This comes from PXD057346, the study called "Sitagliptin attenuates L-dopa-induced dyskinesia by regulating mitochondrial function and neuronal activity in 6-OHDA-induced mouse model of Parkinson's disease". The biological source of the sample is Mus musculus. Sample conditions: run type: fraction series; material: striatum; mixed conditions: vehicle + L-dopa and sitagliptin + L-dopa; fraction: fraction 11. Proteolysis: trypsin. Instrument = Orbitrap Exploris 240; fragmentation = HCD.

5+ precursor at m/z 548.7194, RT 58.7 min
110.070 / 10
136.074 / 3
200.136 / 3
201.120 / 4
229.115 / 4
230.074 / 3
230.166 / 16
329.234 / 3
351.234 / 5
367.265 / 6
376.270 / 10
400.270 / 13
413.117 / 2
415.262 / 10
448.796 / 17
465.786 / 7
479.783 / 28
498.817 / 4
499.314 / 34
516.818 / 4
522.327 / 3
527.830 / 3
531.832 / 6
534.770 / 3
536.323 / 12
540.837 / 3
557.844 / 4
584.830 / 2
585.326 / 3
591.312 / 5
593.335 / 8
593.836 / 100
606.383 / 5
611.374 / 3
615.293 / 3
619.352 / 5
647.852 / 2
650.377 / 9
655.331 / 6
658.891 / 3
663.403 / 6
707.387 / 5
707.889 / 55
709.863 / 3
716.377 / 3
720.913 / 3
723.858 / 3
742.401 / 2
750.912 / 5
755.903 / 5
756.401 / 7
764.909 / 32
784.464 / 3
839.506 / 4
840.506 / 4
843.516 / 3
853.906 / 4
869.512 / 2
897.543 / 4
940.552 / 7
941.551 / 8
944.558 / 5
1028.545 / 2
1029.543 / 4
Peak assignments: y_1 = 376.270, y_2(2+) = 367.265, y_3(2+) = 448.796, y_4(2+) = 499.314, y_6(2+) = 606.383, y_7(2+) = 663.403, y_8(2+) = 720.913, b_2(2+) = 351.234, b_3(2+) = 415.262, b_4(2+) = 479.783, b_5(2+) = 536.323, b_6(2+) = 593.836, b_7(2+) = 650.377, b_8(2+) = 707.889, b_9(2+) = 764.909, y_5-H2O(2+) = 540.837, b_4-H2O = 940.552, b_6-H2O(2+) = 584.830, b_6-NH3(2+) = 585.326, b_9-H2O(2+) = 755.903, b_9-NH3(2+) = 756.401, int LD-CO = 201.120, int LD = 229.115, int N[Deamidated]N = 230.074, imm. Y = 136.074, whole tag = 230.166, b_4-H2O M+1 = 941.551
Hits: {"[TMT6plex]-NK[TMT6plex]QELDIN[Deamidated]NITTYK[TMT6plex]K[TMT6plex]": 0.95}
Modifications: a TMT 6/10/11-plex tag on the N-terminus, a TMT 6/10/11-plex tag on K2, deamidation on N8, a TMT 6/10/11-plex tag on K14 and a TMT 6/10/11-plex tag on K15
Chemical formula: C111[13C]16H211N25[15N]4O36
Monoisotopic mass: 2738.5990 Da
Error: -14.0 ppm
Matched intensity: 72%
Protein match: Calbindin (Calb1, P12658)
Residues: 222-236
Residues the ladder does not order: N1-K2, I10-T11